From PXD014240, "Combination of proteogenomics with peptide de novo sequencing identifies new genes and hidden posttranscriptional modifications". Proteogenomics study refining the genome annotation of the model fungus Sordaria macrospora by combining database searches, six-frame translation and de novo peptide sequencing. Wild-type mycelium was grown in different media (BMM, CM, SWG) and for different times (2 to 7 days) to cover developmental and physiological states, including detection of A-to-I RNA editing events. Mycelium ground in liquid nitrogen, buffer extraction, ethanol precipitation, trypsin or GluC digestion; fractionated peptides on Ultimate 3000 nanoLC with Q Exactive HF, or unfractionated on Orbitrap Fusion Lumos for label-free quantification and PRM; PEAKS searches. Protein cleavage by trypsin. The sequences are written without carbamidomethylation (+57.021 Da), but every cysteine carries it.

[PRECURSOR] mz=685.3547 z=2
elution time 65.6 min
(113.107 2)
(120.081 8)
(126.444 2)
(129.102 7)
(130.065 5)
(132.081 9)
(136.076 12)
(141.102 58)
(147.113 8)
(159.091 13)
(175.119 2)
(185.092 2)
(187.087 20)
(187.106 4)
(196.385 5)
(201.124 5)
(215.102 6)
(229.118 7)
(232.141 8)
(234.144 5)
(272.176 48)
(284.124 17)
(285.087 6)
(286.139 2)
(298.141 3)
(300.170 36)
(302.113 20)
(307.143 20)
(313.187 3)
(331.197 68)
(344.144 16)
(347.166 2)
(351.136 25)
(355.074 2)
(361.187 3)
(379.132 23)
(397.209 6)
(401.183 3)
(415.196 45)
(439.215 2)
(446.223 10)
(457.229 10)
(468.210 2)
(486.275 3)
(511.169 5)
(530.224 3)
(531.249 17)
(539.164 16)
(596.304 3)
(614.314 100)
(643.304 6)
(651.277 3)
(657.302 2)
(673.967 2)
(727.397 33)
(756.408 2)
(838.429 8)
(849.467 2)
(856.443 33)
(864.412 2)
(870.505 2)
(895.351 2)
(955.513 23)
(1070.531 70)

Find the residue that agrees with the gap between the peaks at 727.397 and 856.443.
The gap amounts to 129.046; the matching residue is glutamate (E) at residue mass 129.043.

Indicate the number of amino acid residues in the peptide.
The peptide is 12 residues long.

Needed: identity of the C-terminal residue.
K = lysine.

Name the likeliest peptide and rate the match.
LWDVELPADPSK
Reliability: firm, 99%
Other contenders: n/a

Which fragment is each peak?
147.11 y1
234.14 y2
331.20 y3
446.22 y4
614.31 y6
727.40 y7
856.44 y8
955.51 y9
1070.53 y10
300.17 b2
415.20 b3
643.30 b5
129.10 y1-18
313.19 y3-18
596.30 y6-18
838.43 y8-18
272.18 a2
185.09 int PS
187.11 int DV-28
201.12 int VE-28
215.10 int DV
229.12 int VE
284.12 int PAD
302.11 int WD
344.14 int DVE
397.21 int LPAD
401.18 int WDV
457.23 int DVEL
468.21 int PADPS
530.22 int WDVE
159.09 imm W

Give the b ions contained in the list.
b2, b3 and b5.